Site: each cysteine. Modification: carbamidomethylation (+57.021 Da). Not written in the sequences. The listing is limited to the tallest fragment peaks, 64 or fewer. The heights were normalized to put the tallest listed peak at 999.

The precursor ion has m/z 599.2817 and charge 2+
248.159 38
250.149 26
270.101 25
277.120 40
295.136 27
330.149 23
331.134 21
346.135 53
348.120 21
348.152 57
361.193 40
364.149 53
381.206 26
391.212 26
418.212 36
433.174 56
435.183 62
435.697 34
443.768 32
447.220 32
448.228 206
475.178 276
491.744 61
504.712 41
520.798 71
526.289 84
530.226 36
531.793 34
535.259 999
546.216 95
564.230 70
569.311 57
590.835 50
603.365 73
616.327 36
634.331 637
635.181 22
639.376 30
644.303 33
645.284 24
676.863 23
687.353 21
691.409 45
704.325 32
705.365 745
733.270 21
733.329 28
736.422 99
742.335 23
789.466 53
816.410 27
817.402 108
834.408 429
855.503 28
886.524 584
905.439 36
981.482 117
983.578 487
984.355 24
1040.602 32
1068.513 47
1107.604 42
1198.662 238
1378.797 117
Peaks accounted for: y2 (361.193) | y3 (448.228) | y4 (535.259) | y5 (634.331) | y6 (705.365) | y7 (834.408) | y8 (981.482) | y9 (1068.513) | b3 (364.149) | b5 (564.230) | y5-H2O (616.327) | y6-H2O (687.353) | y7-H2O (816.410) | b3-H2O (346.135) | b4-H2O (475.178) | b5-H2O (546.216) | b6-H2O (645.284) | internal-FEA (348.152) | internal-SFEA (435.183) | internal-FEAV (447.220)
Proposed peptide: ESFEAVSSWR
Match confidence: 0.99
Error: +2.2 ppm
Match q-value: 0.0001
Protein: Ras-related protein Rab-23 (RAB23, Q9ULC3)
Organism: Homo sapiens
Measured neutral mass: 1196.549 Da

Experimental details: The sample analysed here came from Homo sapiens. The study examines how metabolic syndrome relates to restenosis after stenting in peripheral arterial disease, profiling the proteome and lysine 2-hydroxyisobutyrylation (Khib) in human femoral artery tissue. Whole-proteome and Khib-modified peptide analyses were performed on restenotic vessels from patients with and without metabolic syndrome. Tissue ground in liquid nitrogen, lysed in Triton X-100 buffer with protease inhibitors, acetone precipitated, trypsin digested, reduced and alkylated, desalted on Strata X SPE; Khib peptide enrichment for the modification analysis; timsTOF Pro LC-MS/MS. The proteins had been digested by trypsin. Run on timsTOF Pro. Where isotope peaks gave a fragment's charge, it was converted to its singly charged m/z.